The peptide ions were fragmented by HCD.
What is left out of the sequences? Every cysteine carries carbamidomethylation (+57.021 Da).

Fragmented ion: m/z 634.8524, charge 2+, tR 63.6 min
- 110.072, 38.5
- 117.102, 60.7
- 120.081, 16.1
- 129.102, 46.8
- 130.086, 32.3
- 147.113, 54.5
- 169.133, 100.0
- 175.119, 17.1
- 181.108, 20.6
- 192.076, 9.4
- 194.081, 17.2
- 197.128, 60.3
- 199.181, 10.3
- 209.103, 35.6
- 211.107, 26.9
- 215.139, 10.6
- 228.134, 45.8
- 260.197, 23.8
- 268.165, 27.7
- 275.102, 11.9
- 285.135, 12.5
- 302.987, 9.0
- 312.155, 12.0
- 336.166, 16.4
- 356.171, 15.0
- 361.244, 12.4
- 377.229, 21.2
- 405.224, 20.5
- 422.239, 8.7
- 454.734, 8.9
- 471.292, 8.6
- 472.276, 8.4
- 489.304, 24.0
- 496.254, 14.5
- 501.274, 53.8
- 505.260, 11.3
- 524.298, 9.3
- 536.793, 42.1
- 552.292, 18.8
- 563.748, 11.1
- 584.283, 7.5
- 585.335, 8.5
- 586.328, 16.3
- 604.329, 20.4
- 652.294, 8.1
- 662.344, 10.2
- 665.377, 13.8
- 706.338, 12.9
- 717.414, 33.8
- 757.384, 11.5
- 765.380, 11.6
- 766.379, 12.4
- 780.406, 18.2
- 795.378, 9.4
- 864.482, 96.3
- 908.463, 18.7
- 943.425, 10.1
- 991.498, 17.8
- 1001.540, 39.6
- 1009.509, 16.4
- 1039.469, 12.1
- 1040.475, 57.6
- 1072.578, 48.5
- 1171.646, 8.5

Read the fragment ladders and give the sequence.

At charge 2+, a precursor m/z of 634.8524 gives a neutral mass of 1267.690 Da.

Series: y; read from: C-terminus; start: water plus a proton (19.018):
y1 147.113: +128.095 = K
y2 260.197: +113.084 = L/I
y3 361.244: +101.047 = T
y4 489.304: +128.060 = Q
y5 604.329: +115.025 = D
y6 717.414: +113.085 = L/I
y7 864.482: +147.068 = F
y8 1001.540: +137.058 = H
y9 1072.578: +71.038 = A
y10 1171.646: +99.068 = V
From: last y ion; to: whole peptide (MH+); difference: 97.05 = P

b series, N-terminal residue first, counted from a proton (1.007):
b2 197.128: +196.121 = possibly P + V
b3 268.165: +71.037 = A
b4 405.224: +137.059 = H
b5 552.292: +147.068 = F
b6 665.377: +113.085 = L/I
b7 780.406: +115.029 = D
b8 908.463: +128.057 = Q
b9 1009.509: +101.046 = T
The last b ion falls 241.18 short of MH+ minus water, which corresponds to possibly K + L/I

PVAHFIDQTLK is the matched peptide, and its calculated mass is 1267.692 Da. Note that the steps do not separate L from I.

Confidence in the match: 0.99
Peaks accounted for:
  147.11 y(1) +K
  260.20 y(2) +L
  361.24 y(3) +T
  489.30 y(4) +Q
  604.33 y(5) +D
  717.41 y(6) +I
  864.48 y(7) +F
  1001.54 y(8) +H
  501.27 y(8)++
  1072.58 y(9) +A
  536.79 y(9)++
  1171.65 y(10) +V
  586.33 y(10)++
  197.13 b(2) +PV
  268.17 b(3) +A
  405.22 b(4) +H
  552.29 b(5) +F
  665.38 b(6) +I
  780.41 b(7) +D
  908.46 b(8) +Q
  454.73 b(8)++
  1009.51 b(9) +T
  505.26 b(9)++
  129.10 y(1)-H2O
  130.09 y(1)-NH3
  471.29 y(4)-H2O
  472.28 y(4)-NH3
  991.50 b(9)-H2O
  496.25 b(9)-H2O++
  169.13 a(2)
  377.23 a(4)
  524.30 a(5)
  181.11 int(AH-CO)
  209.10 int(AH)
  215.14 int(TL)
  285.14 int(HF)
  356.17 int(AHF)
  110.07 imm. H
  120.08 imm. F